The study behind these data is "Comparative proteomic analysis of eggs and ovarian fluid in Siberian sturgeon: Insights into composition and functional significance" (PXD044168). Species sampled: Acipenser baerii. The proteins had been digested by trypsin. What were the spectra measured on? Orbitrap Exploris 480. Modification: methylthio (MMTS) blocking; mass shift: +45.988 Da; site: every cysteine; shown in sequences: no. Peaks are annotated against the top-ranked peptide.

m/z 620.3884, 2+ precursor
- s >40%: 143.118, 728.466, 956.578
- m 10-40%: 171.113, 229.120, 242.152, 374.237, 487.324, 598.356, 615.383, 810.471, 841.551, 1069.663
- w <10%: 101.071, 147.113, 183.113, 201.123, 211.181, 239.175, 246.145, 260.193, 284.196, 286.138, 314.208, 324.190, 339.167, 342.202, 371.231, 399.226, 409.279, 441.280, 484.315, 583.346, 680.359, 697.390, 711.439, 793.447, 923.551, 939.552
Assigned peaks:
- 147.113: y1 +K
- 374.237: y3 +NI
- 487.324: y4 +L
- 615.383: y5 +Q
- 728.466: y6 +L
- 841.551: y7 +L
- 956.578: y8 +N(deam)
- 1069.663: y9 +L
- 171.113: b2 +GI
- 284.196: b3 +L
- 399.226: b4 +N(deam)
- 598.356: y5-NH3
- 711.439: y6-NH3
- 939.552: y8-NH3
- 143.118: a2
- 371.231: a4
- 201.123: internal LN(deam)-CO
- 229.120: internal LN(deam)
- 242.152: internal LQ
- 342.202: internal ILN(deam)
- 101.071: imm(Q)
Match: GILN(deam)LLQLNIK, probability 99%
Modifications: deamidation on N4; Formula: C57H102N14O16; Calculated mass: 1238.7598 Da; Mass error: +2.0 ppm; Explained intensity: 85%; Bonds covered: 8 of 10; Stretches of unproven order: G1-I2, N9-I10